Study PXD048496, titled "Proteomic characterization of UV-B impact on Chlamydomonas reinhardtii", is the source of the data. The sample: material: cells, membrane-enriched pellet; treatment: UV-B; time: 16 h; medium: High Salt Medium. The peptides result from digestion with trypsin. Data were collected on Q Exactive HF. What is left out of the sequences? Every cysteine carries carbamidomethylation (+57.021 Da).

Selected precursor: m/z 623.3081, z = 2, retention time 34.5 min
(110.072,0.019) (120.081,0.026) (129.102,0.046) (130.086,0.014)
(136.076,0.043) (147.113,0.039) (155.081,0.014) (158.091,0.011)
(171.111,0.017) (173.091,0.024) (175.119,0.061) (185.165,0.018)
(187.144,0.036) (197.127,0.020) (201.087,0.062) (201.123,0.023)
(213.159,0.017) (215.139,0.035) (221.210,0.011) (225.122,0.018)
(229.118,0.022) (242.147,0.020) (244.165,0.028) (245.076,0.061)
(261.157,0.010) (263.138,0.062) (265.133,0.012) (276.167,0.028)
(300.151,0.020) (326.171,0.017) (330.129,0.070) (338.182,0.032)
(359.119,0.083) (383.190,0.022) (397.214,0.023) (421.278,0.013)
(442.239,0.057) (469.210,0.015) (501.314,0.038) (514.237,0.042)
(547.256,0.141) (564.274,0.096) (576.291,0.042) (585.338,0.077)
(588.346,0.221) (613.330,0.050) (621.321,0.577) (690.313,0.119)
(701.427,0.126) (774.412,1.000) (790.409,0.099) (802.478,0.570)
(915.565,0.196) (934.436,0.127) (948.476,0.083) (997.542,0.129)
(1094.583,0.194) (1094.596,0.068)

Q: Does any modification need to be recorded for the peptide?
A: No, none.

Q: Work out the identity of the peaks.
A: 175.119 = y(1), 338.182 = y(2), 564.274 = y(4), 774.412 = y(6), 245.076 = b(2), 359.119 = b(3), 158.091 = y(1)-NH3, 421.278 = internal IPLP, 136.076 = Y immonium

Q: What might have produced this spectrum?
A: DENIPLPEYR
Est. probability: 0.98
Likely interfering peptide: AEEITISGGLVR/2 at m/z 622.85, with 201.087 = b(2), 330.129 = b(3), 501.314 = y(5), 588.346 = y(6), 701.427 = y(7), 802.478 = y(8), 915.565 = y(9)